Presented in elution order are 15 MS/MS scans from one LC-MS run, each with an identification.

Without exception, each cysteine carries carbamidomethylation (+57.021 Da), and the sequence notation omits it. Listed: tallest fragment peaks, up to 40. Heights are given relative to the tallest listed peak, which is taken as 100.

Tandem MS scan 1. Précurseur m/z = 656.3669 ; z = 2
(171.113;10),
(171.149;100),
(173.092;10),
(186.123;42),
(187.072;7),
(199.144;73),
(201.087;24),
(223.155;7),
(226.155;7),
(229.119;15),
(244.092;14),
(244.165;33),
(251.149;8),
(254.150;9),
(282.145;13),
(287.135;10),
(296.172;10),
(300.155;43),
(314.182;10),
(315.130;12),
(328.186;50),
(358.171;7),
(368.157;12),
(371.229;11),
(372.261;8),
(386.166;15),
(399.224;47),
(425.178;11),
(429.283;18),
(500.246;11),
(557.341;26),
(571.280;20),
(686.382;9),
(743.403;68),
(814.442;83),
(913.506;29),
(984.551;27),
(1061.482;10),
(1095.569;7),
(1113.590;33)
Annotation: y2 244.17, y3 372.26, y4 429.28, y6 557.34, y7 686.38, y8 743.40, y9 814.44, y10 913.51, y11 984.55, y12 1113.59, b2 199.14, b3 328.19, b4 399.22, y2-18 226.16, y12-18 1095.57, a2 171.15, a4 371.23, int AV 171.11, int EA-28 173.09, int GK 186.12, int GE 187.07, int EA 201.09, int VE 229.12, int GEG 244.09, int VEA-18 282.15, int VEA 300.16, int GAGK 314.18, int AGEG 315.13
Proposed peptides: {"VVEAVAGEGAGKPK": "99%"}
Mass error: -0.1 ppm
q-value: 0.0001
Neutral mass: 1310.719 Da

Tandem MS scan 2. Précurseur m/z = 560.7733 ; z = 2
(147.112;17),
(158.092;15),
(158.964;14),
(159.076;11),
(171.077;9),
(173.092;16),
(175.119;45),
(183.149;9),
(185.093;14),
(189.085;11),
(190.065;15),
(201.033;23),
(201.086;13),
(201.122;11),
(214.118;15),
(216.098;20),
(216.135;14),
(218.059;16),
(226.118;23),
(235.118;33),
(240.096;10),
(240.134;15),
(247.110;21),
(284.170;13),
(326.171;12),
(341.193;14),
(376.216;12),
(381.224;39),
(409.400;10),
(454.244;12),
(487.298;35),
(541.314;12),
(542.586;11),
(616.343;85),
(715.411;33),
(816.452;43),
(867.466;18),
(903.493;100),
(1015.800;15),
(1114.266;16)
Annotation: y1 175.12, y4 487.30, y5 616.34, y6 715.41, y7 816.45, y8 903.49, b2 218.06, y1-17 158.09, a2 190.07, int ST-18 171.08, int ST 189.09, int TV 201.12
Proposed peptides: {"GCSTVEQALR": "99%"}
Mass error: -2.0 ppm
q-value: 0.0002
Neutral mass: 1119.532 Da

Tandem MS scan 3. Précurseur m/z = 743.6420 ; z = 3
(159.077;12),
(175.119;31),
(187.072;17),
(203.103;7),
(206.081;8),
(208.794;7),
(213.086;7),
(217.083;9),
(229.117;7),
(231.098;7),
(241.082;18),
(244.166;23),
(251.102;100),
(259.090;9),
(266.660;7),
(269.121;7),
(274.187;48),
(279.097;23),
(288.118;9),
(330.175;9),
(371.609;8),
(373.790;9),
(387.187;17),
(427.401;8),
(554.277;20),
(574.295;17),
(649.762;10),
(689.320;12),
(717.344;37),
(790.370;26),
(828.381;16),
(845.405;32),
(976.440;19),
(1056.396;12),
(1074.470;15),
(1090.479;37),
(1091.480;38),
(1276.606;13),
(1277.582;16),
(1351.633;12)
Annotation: y1 175.12, y4 554.28, y5 717.34, y6 845.41, y7 976.44, y8 1090.48, y10 1276.61, b2 279.10, y6-17 828.38, a2 251.10, int TG 159.08, int GE 187.07, int ET-28 203.10, int ET-18 213.09, int ES 217.08, int ET 231.10, int EE-18 241.08, int EE 259.09, int ETG 288.12, y8 iso1 1091.48
Proposed peptides: {"DYEEETGESVNMQYNQHR": "90%"}
Mass error: -1.6 ppm
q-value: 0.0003
Neutral mass: 2227.904 Da

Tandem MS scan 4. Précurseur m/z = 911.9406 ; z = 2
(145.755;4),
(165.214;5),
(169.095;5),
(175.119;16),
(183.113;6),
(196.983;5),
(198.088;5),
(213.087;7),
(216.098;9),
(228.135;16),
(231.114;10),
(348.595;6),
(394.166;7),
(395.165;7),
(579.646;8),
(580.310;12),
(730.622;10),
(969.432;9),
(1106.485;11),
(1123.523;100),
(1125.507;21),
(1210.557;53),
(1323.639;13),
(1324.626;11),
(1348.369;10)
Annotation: y1 175.12, y4 580.31, y9 1123.52, y10 1210.56, y11 1323.64, b2 228.14, b11-17 1125.51, int NT-18 198.09, int NT 216.10
Proposed peptides: {"LNTGNLSPGCQTYLER": "90%"}
Mass error: -0.7 ppm
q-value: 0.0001
Neutral mass: 1821.867 Da

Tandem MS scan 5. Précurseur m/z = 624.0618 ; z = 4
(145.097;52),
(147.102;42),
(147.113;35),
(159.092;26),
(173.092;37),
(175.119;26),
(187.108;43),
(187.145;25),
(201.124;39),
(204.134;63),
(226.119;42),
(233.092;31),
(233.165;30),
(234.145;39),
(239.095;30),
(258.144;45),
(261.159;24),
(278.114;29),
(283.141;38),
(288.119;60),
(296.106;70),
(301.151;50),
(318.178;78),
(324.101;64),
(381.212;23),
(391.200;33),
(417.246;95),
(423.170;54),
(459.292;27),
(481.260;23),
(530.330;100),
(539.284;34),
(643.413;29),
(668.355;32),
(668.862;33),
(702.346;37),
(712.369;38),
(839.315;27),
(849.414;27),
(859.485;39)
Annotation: y1 147.11, y2 204.13, y3 318.18, y4 417.25, y5 530.33, y6 643.41, y2-17 187.11, y3-17 301.15, int GTV 258.14
Proposed peptides: {"YDSTHGPFKGTVSVDGSDLIVNGK": "90%"}
Mass error: -0.1 ppm
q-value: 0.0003
Neutral mass: 2492.218 Da

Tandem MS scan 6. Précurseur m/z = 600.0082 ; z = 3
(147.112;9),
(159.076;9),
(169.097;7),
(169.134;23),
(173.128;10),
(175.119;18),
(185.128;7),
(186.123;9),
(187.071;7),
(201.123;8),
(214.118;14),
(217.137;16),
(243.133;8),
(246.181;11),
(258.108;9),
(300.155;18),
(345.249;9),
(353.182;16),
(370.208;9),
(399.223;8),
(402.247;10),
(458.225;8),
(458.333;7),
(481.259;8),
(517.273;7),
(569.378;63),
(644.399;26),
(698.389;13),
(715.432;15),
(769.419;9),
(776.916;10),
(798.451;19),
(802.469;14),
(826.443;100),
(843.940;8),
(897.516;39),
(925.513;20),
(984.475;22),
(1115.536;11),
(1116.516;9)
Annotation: y1 147.11, y2 246.18, y3 345.25, y3^2 173.13, y4 458.33, y6 644.40, y7 715.43, y8 802.47, b2 185.13, b6 698.39, b7 769.42, b8 826.44, b9 925.51, b16^2 776.92, y16-18^2 798.45, a9 897.52, int AS 159.08, int GE 187.07, int EL 243.13, int EAG 258.11, int GEL 300.16, int GELV 399.22
Proposed peptides: {"ALLRDEAGVASAGELVVK": "99%"}
Mass error: +1.8 ppm
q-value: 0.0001
Neutral mass: 1797.003 Da

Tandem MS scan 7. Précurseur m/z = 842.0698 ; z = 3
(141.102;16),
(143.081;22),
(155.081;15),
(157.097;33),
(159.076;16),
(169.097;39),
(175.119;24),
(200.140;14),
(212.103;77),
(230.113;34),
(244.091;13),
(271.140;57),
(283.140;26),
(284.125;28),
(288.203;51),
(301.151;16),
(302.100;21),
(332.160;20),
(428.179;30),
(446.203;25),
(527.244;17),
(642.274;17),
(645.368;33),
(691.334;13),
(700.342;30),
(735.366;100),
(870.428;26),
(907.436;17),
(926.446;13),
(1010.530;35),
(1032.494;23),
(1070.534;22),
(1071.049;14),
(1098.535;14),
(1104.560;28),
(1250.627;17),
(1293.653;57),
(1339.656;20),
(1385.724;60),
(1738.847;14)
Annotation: y7 735.37, y9 1010.53, y12 1293.65, y16 1738.85, b2 143.08, b3 230.11, b4 301.15, y2-18 200.14, b3-18 212.10, b4-18 283.14, int AGD 244.09, int PAD 284.13, int GDE 302.10, int PAY 332.16, int PAYN 446.20
Proposed peptides: {"AASAAGDELPAYNPADFKPGEAYAK": "90%"}
Mass error: -1.7 ppm
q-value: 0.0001
Neutral mass: 2523.188 Da

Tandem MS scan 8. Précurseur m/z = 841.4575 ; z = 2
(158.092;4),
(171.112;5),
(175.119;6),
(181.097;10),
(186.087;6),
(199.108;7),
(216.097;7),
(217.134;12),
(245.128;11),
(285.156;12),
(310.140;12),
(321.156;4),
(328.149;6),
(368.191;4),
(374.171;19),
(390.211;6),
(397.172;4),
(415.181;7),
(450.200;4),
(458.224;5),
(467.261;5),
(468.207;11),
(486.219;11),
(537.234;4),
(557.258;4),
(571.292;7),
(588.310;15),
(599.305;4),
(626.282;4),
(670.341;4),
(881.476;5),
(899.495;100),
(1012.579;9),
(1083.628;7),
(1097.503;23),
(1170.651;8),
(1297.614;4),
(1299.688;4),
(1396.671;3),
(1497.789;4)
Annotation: y1 175.12, y6 588.31, y9 899.50, y10 1012.58, y12 1170.65, y13 1299.69, y15 1497.79, b6 599.31, b7 670.34, y1-17 158.09, y2-17 245.13, y9-18 881.48, int PT-28 171.11, int PT-18 181.10, int PT 199.11, int PTE-18 310.14, int PTE 328.15, int PTES 415.18, int PTESA 486.22
Proposed peptides: {"AIPTESAIPTIPSAASR": "99%"}
Mass error: -2.5 ppm
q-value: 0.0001
Neutral mass: 1680.900 Da

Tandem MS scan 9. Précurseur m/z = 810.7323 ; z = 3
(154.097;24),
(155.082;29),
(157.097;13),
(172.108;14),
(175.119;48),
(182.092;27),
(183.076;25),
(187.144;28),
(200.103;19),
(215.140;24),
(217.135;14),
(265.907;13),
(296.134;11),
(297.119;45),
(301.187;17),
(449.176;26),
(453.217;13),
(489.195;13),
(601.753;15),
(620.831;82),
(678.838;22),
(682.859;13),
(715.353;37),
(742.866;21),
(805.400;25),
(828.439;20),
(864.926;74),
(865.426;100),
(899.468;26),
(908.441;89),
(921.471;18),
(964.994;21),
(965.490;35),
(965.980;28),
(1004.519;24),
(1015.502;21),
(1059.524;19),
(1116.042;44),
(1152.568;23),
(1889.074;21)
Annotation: y1 175.12, y6 715.35, y7 828.44, y11^2 620.83, y13^2 742.87, y15^2 864.93, y16^2 908.44, y18^2 1015.50, y20^2 1116.04, b2 200.10, b2-18 182.09, b2-17 183.08, b3-18 296.13, b3-17 297.12, a2 172.11, int TL-28 187.14, int TL 215.14, int PFED 489.20, y15^2 iso1 865.43
Proposed peptides: {"QANSTLSPFEDAQGRLPAGWER": "90%"}
Mass error: +1.1 ppm
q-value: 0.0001
Neutral mass: 2429.175 Da

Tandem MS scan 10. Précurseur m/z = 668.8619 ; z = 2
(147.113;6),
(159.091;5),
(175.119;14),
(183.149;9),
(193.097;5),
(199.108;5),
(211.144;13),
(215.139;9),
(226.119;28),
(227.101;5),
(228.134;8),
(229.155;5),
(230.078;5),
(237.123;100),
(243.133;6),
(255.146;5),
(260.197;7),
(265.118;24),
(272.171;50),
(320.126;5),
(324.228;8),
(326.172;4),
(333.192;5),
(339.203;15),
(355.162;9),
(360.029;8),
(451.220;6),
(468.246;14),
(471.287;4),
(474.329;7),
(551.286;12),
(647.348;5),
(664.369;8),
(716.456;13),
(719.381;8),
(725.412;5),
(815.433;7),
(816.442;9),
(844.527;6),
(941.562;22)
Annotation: y1 147.11, y2 260.20, y4 474.33, y6 716.46, y8 941.56, y8^2 471.29, b2 265.12, a2 237.12, int PQL 339.20, int PQLE 468.25
Proposed peptides: {"TYMPQLETLLK": "99%"}
Mass error: -1.2 ppm
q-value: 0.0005
Neutral mass: 1335.709 Da

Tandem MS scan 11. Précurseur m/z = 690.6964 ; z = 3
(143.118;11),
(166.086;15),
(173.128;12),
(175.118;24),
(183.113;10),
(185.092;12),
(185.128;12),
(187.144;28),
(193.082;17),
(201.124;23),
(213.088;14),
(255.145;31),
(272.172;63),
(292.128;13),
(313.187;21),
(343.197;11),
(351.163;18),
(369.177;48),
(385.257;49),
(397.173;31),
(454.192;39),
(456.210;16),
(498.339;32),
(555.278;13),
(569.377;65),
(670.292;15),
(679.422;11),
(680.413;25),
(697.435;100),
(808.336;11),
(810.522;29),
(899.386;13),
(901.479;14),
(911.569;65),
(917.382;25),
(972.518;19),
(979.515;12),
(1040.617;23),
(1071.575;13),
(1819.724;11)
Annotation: y1 175.12, y2 272.17, y3 385.26, y4 498.34, y5 569.38, y6 697.44, y7 810.52, y8 911.57, y9 1040.62, b8 917.38, y2-17 255.15, y6-17 680.41, b2-18 213.09, b4-18 456.21, b5-18 555.28, b8-18 899.39, int AL 185.13, int IQA 313.19, int KDV 343.20
Proposed peptides: {"ETKDVDDNLETIQALLPR": "99%"}
Mass error: +1.6 ppm
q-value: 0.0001
Neutral mass: 2069.067 Da

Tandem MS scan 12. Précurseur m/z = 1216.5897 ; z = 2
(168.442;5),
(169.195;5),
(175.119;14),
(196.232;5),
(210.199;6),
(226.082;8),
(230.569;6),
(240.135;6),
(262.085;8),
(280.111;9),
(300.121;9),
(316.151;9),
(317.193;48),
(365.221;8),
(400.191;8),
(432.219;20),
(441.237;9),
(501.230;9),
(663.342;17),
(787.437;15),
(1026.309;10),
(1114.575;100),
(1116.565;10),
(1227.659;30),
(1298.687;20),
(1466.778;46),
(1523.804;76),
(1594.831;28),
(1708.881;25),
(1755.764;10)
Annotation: y1 175.12, y3 317.19, y4 432.22, y7 787.44, y10 1114.58, y11 1227.66, y12 1298.69, y14 1466.78, y15 1523.80, y16 1594.83, y17 1708.88, b3 316.15, int PAA 240.14, int TC 262.09
Proposed peptides: {"SDITCFNAGPAALPTEIIEDAAR": "99%"}
Mass error: -1.7 ppm
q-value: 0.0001
Neutral mass: 2431.165 Da

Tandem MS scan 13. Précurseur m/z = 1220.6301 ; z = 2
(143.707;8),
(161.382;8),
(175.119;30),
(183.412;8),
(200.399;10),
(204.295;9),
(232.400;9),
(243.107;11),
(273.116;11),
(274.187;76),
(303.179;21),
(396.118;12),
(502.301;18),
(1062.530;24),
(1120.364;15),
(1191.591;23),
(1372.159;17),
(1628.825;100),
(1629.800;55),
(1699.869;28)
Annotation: y1 175.12, y2 274.19, y4 502.30, y9 1062.53, y10 1191.59, y14 1628.83, y15 1699.87, int NQ 243.11
Proposed peptides: {"VLSANQQAPLNIESLMNDIDVR": "90%"}
Mass error: +1.2 ppm
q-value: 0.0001
Neutral mass: 2439.246 Da

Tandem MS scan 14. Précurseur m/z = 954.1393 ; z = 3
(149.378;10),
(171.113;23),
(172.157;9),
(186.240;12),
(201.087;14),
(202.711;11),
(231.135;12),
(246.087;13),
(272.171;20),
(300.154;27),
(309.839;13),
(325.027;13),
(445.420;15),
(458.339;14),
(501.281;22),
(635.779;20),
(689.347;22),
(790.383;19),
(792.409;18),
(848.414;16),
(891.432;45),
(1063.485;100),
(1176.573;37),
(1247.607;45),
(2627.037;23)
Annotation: y2 272.17, y5 501.28, y7 689.35, y8 790.38, y9 891.43, y11 1063.49, y12 1176.57, y13 1247.61, b2 171.11, b3 300.15, int AE 201.09
Proposed peptides: {"VAEIATELLGMGADEIALGDTTGMGTAPR": "90%"}
Mass error: -1.2 ppm
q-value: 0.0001
Neutral mass: 2859.396 Da

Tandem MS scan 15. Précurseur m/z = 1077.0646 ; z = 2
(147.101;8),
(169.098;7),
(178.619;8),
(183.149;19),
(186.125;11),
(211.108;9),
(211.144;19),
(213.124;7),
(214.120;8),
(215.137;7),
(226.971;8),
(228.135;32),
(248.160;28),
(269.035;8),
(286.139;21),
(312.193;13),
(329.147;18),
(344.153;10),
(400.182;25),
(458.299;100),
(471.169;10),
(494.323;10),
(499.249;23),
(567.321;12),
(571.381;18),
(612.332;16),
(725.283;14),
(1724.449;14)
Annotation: y2 248.16, y4 458.30, y5 571.38, b2 228.14, b6 612.33, b2-17 211.11, int IP-28 183.15, int NV-28 186.13, int IP 211.14, int NV 214.12, int LT 215.14, int VDA 286.14, int PLT 312.19, int NVD 329.15, int NVDA 400.18
Proposed peptides: {"INVDAVVSMYEDFVIPLTK": "90%"}
Mass error: +1.0 ppm
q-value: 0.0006
Neutral mass: 2152.115 Da

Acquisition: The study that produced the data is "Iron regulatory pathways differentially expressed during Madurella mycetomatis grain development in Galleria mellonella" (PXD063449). The sample was taken from Madurella mycetomatis. Sample conditions: strain: MM55; material: mycelia; treatment: iron limitation; time: 7 days; medium: iron-deplete yeast nitrogen base with glucose and glutamine, pH 6.5; extract: SDS lysate, FASP tryptic digest. Proteins were digested with trypsin. Mass spectrometer: Q Exactive. Fragmentation method: HCD.